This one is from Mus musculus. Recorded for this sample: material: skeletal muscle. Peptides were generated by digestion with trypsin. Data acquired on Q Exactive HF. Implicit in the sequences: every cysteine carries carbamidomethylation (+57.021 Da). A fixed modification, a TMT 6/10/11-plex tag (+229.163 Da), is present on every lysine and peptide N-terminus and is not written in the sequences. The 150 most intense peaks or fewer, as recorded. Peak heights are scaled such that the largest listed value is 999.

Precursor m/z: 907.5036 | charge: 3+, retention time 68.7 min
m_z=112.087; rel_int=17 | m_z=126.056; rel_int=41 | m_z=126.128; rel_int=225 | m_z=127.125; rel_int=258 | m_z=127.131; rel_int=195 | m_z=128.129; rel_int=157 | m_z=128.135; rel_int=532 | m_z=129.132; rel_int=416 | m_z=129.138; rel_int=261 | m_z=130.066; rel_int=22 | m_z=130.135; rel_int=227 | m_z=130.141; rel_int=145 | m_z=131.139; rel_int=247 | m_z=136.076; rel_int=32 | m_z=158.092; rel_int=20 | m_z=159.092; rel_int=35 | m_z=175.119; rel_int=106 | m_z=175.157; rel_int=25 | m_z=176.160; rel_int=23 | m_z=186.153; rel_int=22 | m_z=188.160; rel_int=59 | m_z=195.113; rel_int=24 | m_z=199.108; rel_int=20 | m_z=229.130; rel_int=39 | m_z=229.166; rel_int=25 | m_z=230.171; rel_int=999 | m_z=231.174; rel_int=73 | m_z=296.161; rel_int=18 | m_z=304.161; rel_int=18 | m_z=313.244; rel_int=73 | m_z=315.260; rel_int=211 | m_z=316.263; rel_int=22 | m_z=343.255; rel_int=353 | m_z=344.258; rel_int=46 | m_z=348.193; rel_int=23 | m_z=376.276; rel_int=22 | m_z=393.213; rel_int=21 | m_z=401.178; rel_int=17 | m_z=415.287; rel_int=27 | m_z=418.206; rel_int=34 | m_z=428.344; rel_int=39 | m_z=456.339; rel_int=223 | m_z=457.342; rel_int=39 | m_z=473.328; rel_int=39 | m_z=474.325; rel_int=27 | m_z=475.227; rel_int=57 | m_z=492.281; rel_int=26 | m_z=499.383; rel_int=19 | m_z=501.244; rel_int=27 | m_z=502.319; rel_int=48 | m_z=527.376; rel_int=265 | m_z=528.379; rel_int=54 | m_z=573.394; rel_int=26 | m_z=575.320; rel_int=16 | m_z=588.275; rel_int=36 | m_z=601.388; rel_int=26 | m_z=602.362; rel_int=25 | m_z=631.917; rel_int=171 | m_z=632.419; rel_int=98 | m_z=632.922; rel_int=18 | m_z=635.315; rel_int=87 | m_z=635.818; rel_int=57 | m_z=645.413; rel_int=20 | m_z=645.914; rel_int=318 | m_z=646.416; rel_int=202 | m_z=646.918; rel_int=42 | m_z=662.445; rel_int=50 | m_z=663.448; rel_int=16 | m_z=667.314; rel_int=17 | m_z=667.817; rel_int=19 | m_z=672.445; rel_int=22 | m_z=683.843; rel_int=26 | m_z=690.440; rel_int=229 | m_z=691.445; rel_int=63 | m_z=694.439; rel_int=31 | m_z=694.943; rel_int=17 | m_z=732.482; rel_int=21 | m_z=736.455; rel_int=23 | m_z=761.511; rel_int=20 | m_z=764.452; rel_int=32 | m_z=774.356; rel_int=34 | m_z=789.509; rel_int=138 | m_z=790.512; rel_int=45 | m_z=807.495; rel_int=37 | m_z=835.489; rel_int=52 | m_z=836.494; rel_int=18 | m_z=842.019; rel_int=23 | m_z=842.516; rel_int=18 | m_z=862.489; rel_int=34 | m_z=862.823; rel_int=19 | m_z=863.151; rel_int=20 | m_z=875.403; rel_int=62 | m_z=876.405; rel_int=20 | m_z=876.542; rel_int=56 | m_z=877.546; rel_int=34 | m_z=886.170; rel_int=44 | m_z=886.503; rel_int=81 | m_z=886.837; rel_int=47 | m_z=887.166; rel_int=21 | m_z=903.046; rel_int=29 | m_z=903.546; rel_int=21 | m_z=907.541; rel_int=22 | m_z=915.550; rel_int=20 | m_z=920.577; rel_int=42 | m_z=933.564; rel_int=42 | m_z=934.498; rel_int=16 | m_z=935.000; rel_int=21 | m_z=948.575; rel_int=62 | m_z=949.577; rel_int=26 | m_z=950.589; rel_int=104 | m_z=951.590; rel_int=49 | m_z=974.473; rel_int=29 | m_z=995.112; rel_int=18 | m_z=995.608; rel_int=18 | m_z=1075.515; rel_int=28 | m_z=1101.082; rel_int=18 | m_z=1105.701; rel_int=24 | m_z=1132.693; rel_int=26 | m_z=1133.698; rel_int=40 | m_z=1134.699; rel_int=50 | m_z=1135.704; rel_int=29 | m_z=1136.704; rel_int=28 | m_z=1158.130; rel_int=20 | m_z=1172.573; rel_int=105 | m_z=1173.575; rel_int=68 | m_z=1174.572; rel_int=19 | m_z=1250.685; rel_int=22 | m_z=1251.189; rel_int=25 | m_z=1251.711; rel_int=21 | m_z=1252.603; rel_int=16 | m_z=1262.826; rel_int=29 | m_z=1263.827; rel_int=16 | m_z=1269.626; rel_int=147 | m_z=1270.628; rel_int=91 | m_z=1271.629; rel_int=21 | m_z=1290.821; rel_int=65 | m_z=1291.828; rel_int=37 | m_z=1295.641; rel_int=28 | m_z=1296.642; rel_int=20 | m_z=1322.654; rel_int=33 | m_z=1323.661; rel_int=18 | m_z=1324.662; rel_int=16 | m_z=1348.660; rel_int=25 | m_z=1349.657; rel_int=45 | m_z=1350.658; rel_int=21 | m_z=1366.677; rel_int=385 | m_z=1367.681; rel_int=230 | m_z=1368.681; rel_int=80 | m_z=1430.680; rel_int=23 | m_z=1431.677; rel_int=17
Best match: IIAYVSGKPPPTVTWSM(ox)NER
Confidence: 0.99
Also possible: none found
Modifications: oxidation on M17
Chemical formula: C118[13C]8H200N28[15N]2O34S
Error: +4.3 ppm
Explained intensity: 80%
Backbone bonds with an ion: 13 of 19
Protein match: Titin (Ttn, A2ASS6)
Residues: 18333-18352
Species: Mus musculus
Order not fixed by the main ion series: P10-T12, V13-M17
Fragment assignments:
112.087,immonium R-NH3
126.128,reporter ion
127.125,reporter ion
127.131,reporter ion
128.129,reporter ion
128.135,reporter ion
129.132,reporter ion
129.138,reporter ion
130.135,reporter ion
130.141,reporter ion
131.139,reporter ion
136.076,immonium Y
158.092,y1-NH3
159.092,immonium W
175.119,y1
230.171,cleaved tag
231.174,cleaved tag M+1
296.161,internal PPT
304.161,y2
315.260,a1
316.263,a1 M+1
343.255,b1
344.258,b1 M+1
348.193,internal IAY
393.213,internal PPPT
401.178,y3-NH3
418.206,y3
428.344,a2
456.339,b2
457.342,b2 M+1
492.281,internal PPPTV
499.383,a3
501.244,y4-CH4SO
502.319,internal SGK
527.376,b3
528.379,b3 M+1
588.275,y5-CH4SO
601.388,internal VSGK
635.315,y11-CH4SO²⁺
635.818,y11-CH4SO²⁺ M+1
645.914,b8²⁺
646.416,b8²⁺ M+1
646.918,b8²⁺ M+2
662.445,a4
663.448,a4 M+1
667.314,y11²⁺
667.817,y11²⁺ M+1
690.440,b4
691.445,b4 M+1
694.439,b9²⁺
694.943,b9²⁺ M+1
761.511,a5
774.356,y6-CH4SO
789.509,b5
790.512,b5 M+1
842.019,b12²⁺
842.516,b12²⁺ M+1
875.403,y7-CH4SO
876.405,y7-CH4SO M+1
876.542,b6
877.546,b6 M+1
886.170,parent-CH4SO³⁺
886.503,parent-CH4SO³⁺ M+1
886.837,parent-CH4SO³⁺ M+2
887.166,parent-CH4SO³⁺ M+3
915.550,b7-H2O
933.564,b7
974.473,y8-CH4SO
1075.515,y9-CH4SO
1172.573,y10-CH4SO
1173.575,y10-CH4SO M+1
1174.572,y10-CH4SO M+2
1262.826,a8
1263.827,a8 M+1
1269.626,y11-CH4SO
1270.628,y11-CH4SO M+1
1271.629,y11-CH4SO M+2
1290.821,b8
1291.828,b8 M+1
1366.677,y12-CH4SO
1367.681,y12-CH4SO M+1
1368.681,y12-CH4SO M+2
1430.680,y12
1431.677,y12 M+1